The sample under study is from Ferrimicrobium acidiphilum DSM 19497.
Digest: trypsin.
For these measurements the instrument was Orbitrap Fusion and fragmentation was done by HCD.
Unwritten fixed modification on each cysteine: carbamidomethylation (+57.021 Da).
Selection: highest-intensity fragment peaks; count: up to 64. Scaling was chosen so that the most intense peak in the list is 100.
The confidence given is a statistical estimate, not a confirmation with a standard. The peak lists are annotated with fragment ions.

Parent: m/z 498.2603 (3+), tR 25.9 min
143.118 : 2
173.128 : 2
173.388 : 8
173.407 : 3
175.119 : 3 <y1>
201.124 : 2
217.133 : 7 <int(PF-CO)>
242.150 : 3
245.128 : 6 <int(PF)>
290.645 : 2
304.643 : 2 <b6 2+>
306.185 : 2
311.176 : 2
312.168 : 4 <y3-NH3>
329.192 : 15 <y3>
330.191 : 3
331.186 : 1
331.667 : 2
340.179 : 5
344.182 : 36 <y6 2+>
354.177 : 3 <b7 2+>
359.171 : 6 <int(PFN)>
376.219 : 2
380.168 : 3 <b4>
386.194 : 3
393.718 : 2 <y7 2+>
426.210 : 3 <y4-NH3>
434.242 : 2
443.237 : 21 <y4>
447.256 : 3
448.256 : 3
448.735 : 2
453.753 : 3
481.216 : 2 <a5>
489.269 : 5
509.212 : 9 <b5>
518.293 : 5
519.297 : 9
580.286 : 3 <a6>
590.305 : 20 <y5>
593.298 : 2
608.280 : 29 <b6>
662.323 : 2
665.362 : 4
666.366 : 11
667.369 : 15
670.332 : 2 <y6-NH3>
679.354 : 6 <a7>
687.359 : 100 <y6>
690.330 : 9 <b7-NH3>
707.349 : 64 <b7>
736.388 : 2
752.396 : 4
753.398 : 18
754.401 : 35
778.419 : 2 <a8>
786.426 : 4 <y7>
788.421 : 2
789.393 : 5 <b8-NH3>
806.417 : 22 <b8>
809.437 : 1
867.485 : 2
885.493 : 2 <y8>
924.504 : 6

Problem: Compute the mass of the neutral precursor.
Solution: The calculation (m/z − 1.00728) × 3 returns 1491.759 Da.

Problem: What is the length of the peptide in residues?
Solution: It has 14 residues.

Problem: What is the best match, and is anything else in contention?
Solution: NAGHEVVVPFNPGR
Estimated probability: 99%
Competing matches: nothing close
Another precursor seems to contribute: AGLSFAAAASK [z=2] - b3 (242.150), y4 (376.219), y5 (447.256), y6 (518.293), y7 (665.362), y8 (752.396)